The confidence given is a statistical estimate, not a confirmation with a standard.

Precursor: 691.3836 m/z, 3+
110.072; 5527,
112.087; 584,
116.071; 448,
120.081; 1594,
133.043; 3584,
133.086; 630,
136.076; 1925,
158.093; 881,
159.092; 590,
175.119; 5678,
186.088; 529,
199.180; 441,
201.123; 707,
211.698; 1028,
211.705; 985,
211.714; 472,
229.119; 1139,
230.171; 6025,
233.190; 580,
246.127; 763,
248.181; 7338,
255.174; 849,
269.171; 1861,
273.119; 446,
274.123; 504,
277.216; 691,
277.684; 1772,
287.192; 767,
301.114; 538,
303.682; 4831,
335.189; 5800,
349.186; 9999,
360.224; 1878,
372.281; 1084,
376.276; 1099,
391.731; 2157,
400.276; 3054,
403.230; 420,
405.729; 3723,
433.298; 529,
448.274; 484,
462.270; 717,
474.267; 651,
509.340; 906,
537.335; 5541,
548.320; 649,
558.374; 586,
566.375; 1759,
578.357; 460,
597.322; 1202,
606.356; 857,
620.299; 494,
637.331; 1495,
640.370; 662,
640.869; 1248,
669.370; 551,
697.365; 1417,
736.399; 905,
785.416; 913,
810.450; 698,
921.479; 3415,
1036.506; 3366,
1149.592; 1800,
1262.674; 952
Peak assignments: 175.119 (y1 +R) | 403.230 (y3 +LD) | 474.267 (y4 +A) | 637.331 (y5 +Y) | 736.399 (y6 +V) | 921.479 (y8 +GQ) | 1036.506 (y9 +D) | 1149.592 (y10 +I) | 1262.674 (y11 +L) | 287.192 (b1 +(+229.16)-G) | 400.276 (b2 +I) | 537.335 (b3 +H) | 269.171 (b3(2+)) | 697.365 (b4 +C(+57.02)) | 349.186 (b4(2+)) | 810.450 (b5 +L) | 405.729 (b5(2+)) | 462.270 (b6(2+) +L) | 158.093 (y1-NH3) | 273.119 (y2-NH3) | 620.299 (y5-NH3) | 372.281 (a2) | 509.340 (a3) | 669.370 (a4) | 186.088 (int. GQ) | 201.123 (int. ID-CO) | 229.119 (int. ID) | 246.127 (int. C(+57.02)L-CO) | 274.123 (int. C(+57.02)L) | 301.114 (int. DGQ) | 110.072 (Imm-H) | 112.087 (Imm-R-NH3) | 133.043 (Imm-C(cam)) | 136.076 (Imm-Y) | 230.171 (tag ion)
ID: (+229.16)-GIHC(+57.02)LLIDGQVYALDR (90%)
Modifications: a TMT 6/10/11-plex tag on the N-terminus and carbamidomethylation on C4; Chemical formula: C89[13C]4H151N24[15N]O26S; Share of listed intensity explained: 63%; Backbone bonds with an ion: 13 of 15; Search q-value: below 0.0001; Observed mass: 2071.129 Da; Order not fixed by the main ion series: G9-Q10, L14-D15

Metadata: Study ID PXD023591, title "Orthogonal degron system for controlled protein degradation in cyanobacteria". Organism: Synechococcus elongatus PCC 7942 = FACHB-805. The sample: strain: PCC 7942; method: TMT labelling, nanoLC-MS/MS Q Exactive HF-X, HCD DDA; mixed conditions: uninduced, 2 h induced, 4 h induced degron system (3 replicates each). Peptides were generated by digestion with trypsin.